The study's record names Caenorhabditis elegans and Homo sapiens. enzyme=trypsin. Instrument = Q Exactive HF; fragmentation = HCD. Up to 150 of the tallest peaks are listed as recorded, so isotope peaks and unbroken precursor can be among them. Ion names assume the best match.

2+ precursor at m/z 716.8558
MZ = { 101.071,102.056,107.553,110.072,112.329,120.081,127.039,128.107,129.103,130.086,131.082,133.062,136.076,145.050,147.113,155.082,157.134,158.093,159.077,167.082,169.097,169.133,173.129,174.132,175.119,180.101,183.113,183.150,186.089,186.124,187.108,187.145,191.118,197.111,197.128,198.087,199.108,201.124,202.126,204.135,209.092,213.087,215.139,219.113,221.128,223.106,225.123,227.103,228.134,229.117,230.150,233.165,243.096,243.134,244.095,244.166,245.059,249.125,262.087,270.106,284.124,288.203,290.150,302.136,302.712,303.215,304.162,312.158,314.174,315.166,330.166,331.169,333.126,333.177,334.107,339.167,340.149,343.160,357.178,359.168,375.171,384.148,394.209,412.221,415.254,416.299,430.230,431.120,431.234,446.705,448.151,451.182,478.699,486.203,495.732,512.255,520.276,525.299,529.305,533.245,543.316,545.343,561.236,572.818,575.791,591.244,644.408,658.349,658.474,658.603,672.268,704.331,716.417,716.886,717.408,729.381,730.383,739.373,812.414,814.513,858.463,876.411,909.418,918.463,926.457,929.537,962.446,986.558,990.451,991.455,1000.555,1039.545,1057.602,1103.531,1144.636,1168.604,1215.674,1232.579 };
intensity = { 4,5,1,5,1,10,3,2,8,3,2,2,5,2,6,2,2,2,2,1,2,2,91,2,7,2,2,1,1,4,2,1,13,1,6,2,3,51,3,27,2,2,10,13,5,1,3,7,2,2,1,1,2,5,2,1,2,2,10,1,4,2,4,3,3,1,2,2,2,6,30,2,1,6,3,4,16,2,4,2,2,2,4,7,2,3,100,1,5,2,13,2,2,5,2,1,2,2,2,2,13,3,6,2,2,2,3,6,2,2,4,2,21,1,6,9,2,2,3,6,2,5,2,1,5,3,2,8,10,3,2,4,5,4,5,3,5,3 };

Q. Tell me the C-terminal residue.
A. Lysine, i.e. K.

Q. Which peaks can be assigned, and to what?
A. y1+ +K at 147.11, y2+ +G at 204.14, y3+ +E at 333.18, y4+ +P at 430.23, y5+ +I at 543.32, y6+ +D at 658.35, y7+ +A at 729.38, y8+ +M(ox) at 876.41, y9+ +N at 990.45, y9++ at 495.73, y10+ +I at 1103.53, y11+ +E at 1232.58, b2+ +SI at 201.12, b3+ +E at 330.17, b6+ +INM(ox) at 704.33, y1-H2O+ at 129.10, y1-NH3+ at 130.09, y2-H2O+ at 186.12, y2-NH3+ at 187.11, y3-H2O+ at 315.17, y4-H2O+ at 412.22, y5-H2O+ at 525.30, y8-CH4SO+ at 812.41, y9-CH4SO+ at 926.46, y10-CH4SO+ at 1039.55, b2-H2O+ at 183.11, b3-H2O+ at 312.16, a2+ at 173.13, PE-CO internal at 199.11, PE-H2O internal at 209.09, IE-CO internal at 215.14, IE-H2O internal at 225.12, PE internal at 227.10, IN internal at 228.13, DI internal at 229.12, IE internal at 243.13, NM(ox) internal at 262.09, PEG internal at 284.12, NM(ox)A internal at 333.13, M(ox)AD internal at 334.11, EIN-H2O internal at 339.17, EIN internal at 357.18, INM(ox) internal at 375.17, NM(ox)AD internal at 448.15, imm(E) at 102.06, a2+ isotope at 174.13, b2+ isotope at 202.13, b3+ isotope at 331.17, y4+ isotope at 431.23, y7+ isotope at 730.38, y9+ isotope at 991.46

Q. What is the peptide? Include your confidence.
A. SIEINM(ox)ADIPEGK
Confidence: secure